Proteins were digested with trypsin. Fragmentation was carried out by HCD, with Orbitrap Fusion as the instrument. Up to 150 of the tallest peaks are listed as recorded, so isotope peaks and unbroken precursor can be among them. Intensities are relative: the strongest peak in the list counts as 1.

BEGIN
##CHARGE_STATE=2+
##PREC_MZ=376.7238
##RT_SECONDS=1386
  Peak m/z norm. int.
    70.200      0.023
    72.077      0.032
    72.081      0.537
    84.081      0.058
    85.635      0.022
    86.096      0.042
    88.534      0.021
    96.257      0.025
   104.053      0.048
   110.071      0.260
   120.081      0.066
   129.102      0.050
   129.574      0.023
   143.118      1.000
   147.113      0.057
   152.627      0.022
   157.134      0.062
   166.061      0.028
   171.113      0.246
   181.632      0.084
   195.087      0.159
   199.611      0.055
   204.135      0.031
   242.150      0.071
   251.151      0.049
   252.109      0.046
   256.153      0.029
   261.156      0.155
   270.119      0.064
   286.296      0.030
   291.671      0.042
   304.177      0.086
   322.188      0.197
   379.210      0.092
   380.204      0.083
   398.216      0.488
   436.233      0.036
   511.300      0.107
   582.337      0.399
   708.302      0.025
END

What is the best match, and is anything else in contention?
AVAIHGGK
Est. probability: 0.99

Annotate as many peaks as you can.
147.113 y1 +K
204.135 y2 +G
261.156 y3 +G
398.216 y4 +H
199.611 y4++
511.300 y5 +I
256.153 y5++
582.337 y6 +A
291.671 y6++
171.113 b2 +AV
242.150 b3 +A
129.102 y1-H2O
380.204 y4-H2O
143.118 a2
195.087 internal HG
251.151 internal IH
252.109 internal HGG
322.188 internal AIH
379.210 internal AIHG
72.081 imm V
84.081 imm K-NH3
86.096 imm L/I
110.071 imm H

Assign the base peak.
The annotation at m/z 143.118 is a2, which stands for the first 2 residues (AV), charge 1+, minus CO.

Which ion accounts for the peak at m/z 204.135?
The identity of the m/z 204.135 peak is y2: the last 2 residues (GK), charge 1+.

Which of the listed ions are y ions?
y1, y2, y3, y4, y5 and y6.

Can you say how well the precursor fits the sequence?
With a calculated m/z of 376.7243, the error comes to -1.4 ppm.